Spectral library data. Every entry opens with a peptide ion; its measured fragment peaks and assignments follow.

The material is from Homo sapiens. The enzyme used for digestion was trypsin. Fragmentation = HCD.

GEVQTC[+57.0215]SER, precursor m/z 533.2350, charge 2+
117.102; 6 | 124.039; 3 | 129.102; 15 | 130.086; 5 | 141.066; 17
143.118; 4 | 147.113; 14 | 158.093; 5 y1-NH3 | 159.077; 33 a2 | 175.119; 32 y1
183.113; 5 | 185.092; 3 | 186.124; 7 | 187.072; 52 b2 | 201.124; 5
204.134; 39 | 211.108; 6 | 212.103; 3 | 214.119; 5 | 228.134; 16 int. VQ
240.134; 5 | 244.093; 3 | 258.145; 7 a3 | 262.151; 4 | 272.088; 6
276.116; 3 y4++ | 276.155; 3 | 286.140; 14 b3 | 288.203; 9 | 301.150; 4
303.166; 3 | 304.162; 6 y2 | 319.161; 21 | 329.146; 4 | 333.214; 6
355.107; 3 | 372.659; 4 | 373.150; 6 | 374.167; 5 y3-NH3 | 375.235; 7
381.664; 21 y6-H2O++ | 391.194; 19 y3 | 422.684; 5 | 431.198; 3 y7-H2O++ | 432.245; 4
471.257; 3 | 473.233; 3 | 489.267; 27 | 490.263; 25 | 515.247; 11 b5
516.241; 7 | 551.224; 32 y4 | 608.246; 5 | 634.263; 5 y5-H2O | 635.246; 3 y5-NH3
652.272; 100 y5 | 745.293; 8 | 762.321; 19 | 763.304; 30 y6-NH3 | 780.331; 86 y6
844.361; 4 | 849.386; 3 | 861.388; 3 y7-H2O | 879.399; 37 y7
Estimated probability: 99%